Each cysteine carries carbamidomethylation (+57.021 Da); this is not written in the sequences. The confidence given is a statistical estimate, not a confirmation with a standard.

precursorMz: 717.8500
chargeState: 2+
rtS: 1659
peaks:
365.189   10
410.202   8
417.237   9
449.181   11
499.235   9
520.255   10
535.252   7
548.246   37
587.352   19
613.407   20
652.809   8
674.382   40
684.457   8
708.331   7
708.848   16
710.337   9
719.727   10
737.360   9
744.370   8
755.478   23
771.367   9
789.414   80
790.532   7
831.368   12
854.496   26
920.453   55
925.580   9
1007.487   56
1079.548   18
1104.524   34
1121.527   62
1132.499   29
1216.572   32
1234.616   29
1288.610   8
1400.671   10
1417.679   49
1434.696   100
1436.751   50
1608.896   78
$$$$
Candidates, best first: {"EALNSMDSGLELR": "99%"}
Error: +2.4 ppm | Explained intensity: 46% | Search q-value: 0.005 | Precursor neutral mass: 1433.685 Da | Residues the ladder does not order: E1-A2, G9-R13
Annotated peaks:
mz,ion
410.202,b4-H2O
587.352,y5
674.382,y6
708.848,prec-H2O++
789.414,y7
920.453,y8
1007.487,y9
1121.527,y10
1234.616,y11
1288.610,y12-NH3
1434.696,prec

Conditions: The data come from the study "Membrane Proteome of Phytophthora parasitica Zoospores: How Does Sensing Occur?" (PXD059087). The sample material stems from Phytophthora nicotianae. The sample: material: zoospore flagella membrane fraction; time: zoospore stage; medium: V8 liquid medium, then 2% water agar for 7 days, zoospores released in water; extract: membrane-enriched (Mem-PER), SDS-PAGE gel band in-gel tryptic digest. The protease used was trypsin. For these measurements the instrument was timsTOF Pro.